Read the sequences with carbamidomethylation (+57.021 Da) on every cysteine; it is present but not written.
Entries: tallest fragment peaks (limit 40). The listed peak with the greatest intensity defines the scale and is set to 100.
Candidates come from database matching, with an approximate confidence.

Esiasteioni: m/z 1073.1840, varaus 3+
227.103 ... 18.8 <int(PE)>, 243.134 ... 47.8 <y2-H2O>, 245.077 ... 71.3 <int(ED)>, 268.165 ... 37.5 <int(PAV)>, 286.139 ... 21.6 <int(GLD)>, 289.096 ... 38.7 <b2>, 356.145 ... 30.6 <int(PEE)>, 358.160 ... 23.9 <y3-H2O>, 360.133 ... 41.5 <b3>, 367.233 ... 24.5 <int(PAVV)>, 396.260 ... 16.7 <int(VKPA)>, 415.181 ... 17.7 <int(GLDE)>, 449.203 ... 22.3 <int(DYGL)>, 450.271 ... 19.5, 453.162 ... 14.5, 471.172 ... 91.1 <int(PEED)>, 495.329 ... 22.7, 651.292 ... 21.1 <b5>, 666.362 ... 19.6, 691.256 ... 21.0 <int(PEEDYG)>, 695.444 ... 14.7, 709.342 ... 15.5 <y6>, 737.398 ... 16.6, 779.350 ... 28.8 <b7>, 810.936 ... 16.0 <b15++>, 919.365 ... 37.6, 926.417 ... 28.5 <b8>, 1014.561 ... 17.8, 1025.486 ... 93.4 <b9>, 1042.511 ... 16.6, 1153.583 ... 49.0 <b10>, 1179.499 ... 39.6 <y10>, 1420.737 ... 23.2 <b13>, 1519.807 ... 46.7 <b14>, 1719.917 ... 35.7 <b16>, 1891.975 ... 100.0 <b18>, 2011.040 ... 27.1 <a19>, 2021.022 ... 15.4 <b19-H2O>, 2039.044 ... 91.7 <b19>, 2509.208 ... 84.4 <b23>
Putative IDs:
  CQAKYGAFVKPAVVTVGDFPEEDYGLDEI	99%
Molecular formula: C146H217N33O47S | Monoisotopic mass: 3216.5325 Da | Error: -0.7 ppm | Intensity explained: 87% | Bonds covered: 14 of 28 | Residues whose order the peaks leave open: C1-Q2, K4-Y5, G6-A7, P11-V13, G17-D18, P20-D23, Y24-I29

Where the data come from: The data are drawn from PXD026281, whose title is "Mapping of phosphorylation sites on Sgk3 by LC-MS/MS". This one is from Homo sapiens. Sample details: strain: HEK 293T cells (expression host); material: purified recombinant Sgk3 protein; extract: GluC digest. The protease here was Glu-C. Data were collected on Q Exactive. These are deconvoluted peaks, so an ion of higher charge, the precursor included, can appear at its 1+ m/z.